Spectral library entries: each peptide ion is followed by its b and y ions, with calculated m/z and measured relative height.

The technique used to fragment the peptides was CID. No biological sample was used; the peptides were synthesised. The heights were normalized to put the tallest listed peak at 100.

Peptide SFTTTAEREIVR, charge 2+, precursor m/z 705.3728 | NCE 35
235.108 / 11 [b2], 274.187 / 10 [y2], 336.155 / 8 [b3]
387.271 / 41 [y3], 401.233 / 9 [y6^2+], 436.751 / 6 [y7^2+]
437.203 / 3 [b4], 487.275 / 14 [y8^2+], 512.241 / 4 [b9^2+]
516.314 / 36 [y4], 538.251 / 18 [b5], 568.783 / 1 [b10^2+]
588.323 / 32 [y10^2+], 609.288 / 5 [b6], 618.317 / 2 [b11^2+]
661.857 / 14 [y11^2+], 672.415 / 50 [y5], 738.330 / 3 [b7]
801.458 / 5 [y6], 872.495 / 4 [y7], 894.432 / 17 [b8]
973.543 / 6 [y8], 1023.474 / 56 [b9], 1074.590 / 3 [y9]
1136.558 / 37 [b10], 1175.638 / 3 [y10], 1235.627 / 100 [b11]

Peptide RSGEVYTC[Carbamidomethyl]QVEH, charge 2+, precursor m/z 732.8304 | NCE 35
285.119 / 8 [y2], 384.188 / 6 [y3], 397.196 / 4 [b7^2+]
430.204 / 10 [b4], 468.698 / 2 [y7^2+], 477.211 / 3 [b8^2+]
512.246 / 5 [y4], 529.273 / 16 [b5], 541.240 / 8 [b9^2+]
582.753 / 4 [y9^2+], 590.774 / 8 [b10^2+], 654.780 / 2 [y11^2+]
655.296 / 3 [b11^2+], 672.277 / 9 [y5], 692.336 / 23 [b6]
773.325 / 11 [y6], 793.384 / 13 [b7], 936.388 / 11 [y7]
953.415 / 10 [b8], 1035.456 / 8 [y8], 1081.473 / 25 [b9]
1180.542 / 61 [b10], 1221.521 / 1 [y10], 1308.552 / 3 [y11]
1309.584 / 100 [b11]

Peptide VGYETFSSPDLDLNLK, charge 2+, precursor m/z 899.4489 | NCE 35
374.240 / 4 [y3], 449.203 / 5 [b4], 487.324 / 9 [y4]
550.251 / 5 [b5], 551.293 / 2 [y10^2+], 602.351 / 11 [y5]
697.319 / 13 [b6], 715.435 / 11 [y6], 739.872 / 2 [y13^2+]
784.351 / 5 [b7], 821.404 / 6 [y14^2+], 830.462 / 3 [y7]
849.915 / 2 [y15^2+], 871.383 / 12 [b8], 927.515 / 100 [y8]
1014.547 / 53 [y9], 1083.463 / 7 [b10], 1101.579 / 76 [y10]
1196.547 / 4 [b11], 1248.647 / 33 [y11], 1311.574 / 5 [b12]
1349.695 / 24 [y12], 1424.658 / 4 [b13], 1478.737 / 4 [y13]
1538.701 / 3 [b14], 1651.785 / 4 [b15]

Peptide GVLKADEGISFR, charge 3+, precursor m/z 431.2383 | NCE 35
157.097 / 8 [b2], 175.119 / 2 [y1], 205.113 / 4 [y3^2+]
261.655 / 9 [y4^2+], 270.181 / 3 [b3], 290.166 / 8 [y5^2+]
322.187 / 10 [y2], 357.195 / 6 [b7^2+], 385.706 / 11 [b8^2+]
398.276 / 3 [b4], 409.219 / 100 [y3], 412.201 / 2 [y7^2+]
442.248 / 20 [b9^2+], 485.764 / 14 [b10^2+], 511.767 / 5 [y9^2+]
522.303 / 8 [y4], 559.298 / 26 [b11^2+], 568.309 / 67 [y10^2+]
579.325 / 7 [y5], 584.340 / 2 [b6], 713.383 / 10 [b7]
770.404 / 45 [b8], 883.488 / 2 [b9]

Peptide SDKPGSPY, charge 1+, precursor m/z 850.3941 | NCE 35
279.134 / 19 [y2], 331.161 / 2 [b3], 366.166 / 6 [y3]
428.214 / 2 [b4], 485.235 / 4 [b5], 520.240 / 100 [y5]
572.267 / 58 [b6], 648.335 / 36 [y6], 669.320 / 4 [b7]

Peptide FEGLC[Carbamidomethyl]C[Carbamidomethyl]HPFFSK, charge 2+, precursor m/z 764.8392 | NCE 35
234.145 / 5 [y2], 277.118 / 10 [b2], 334.140 / 16 [b3]
381.213 / 14 [y3], 447.224 / 4 [b4], 528.282 / 12 [y4]
541.731 / 12 [y8^2+], 574.736 / 1 [b9^2+], 598.273 / 11 [y9^2+]
607.254 / 7 [b5], 625.334 / 83 [y5], 626.784 / 100 [y10^2+]
648.270 / 1 [b10^2+], 691.305 / 17 [y11^2+], 904.344 / 57 [b7]
922.424 / 26 [y7], 1001.397 / 3 [b8], 1082.455 / 48 [y8]
1148.465 / 15 [b9], 1195.539 / 4 [y9], 1252.560 / 19 [y10]
1295.534 / 19 [b10], 1382.566 / 7 [b11]

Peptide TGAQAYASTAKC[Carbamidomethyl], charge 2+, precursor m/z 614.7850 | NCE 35
179.048 / 11 [y1], 230.114 / 10 [b3], 307.143 / 19 [y2]
358.172 / 17 [b4], 378.181 / 12 [y3], 400.684 / 2 [y7^2+]
429.209 / 28 [b5], 479.228 / 27 [y4], 500.232 / 15 [y9^2+]
525.764 / 7 [b11^2+], 535.750 / 21 [y10^2+], 564.261 / 9 [y11^2+]
566.260 / 65 [y5], 592.273 / 33 [b6], 637.297 / 74 [y6]
663.310 / 24 [b7], 750.342 / 8 [b8], 800.361 / 100 [y7]
851.389 / 7 [b9], 871.398 / 67 [y8], 922.427 / 36 [b10]
999.456 / 17 [y9], 1050.521 / 58 [b11], 1070.494 / 4 [y10]

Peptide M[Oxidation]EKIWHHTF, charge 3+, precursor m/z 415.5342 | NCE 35
166.086 / 21 [y1], 267.134 / 21 [y2], 352.675 / 12 [b5^2+]
364.169 / 25 [y5^2+], 404.193 / 50 [y3], 405.180 / 4 [b3]
421.205 / 29 [b6^2+], 484.759 / 12 [y7^2+], 489.734 / 29 [b7^2+]
518.264 / 21 [b4], 540.258 / 100 [b8^2+], 541.252 / 25 [y4]
549.280 / 88 [y8^2+], 841.403 / 4 [b6]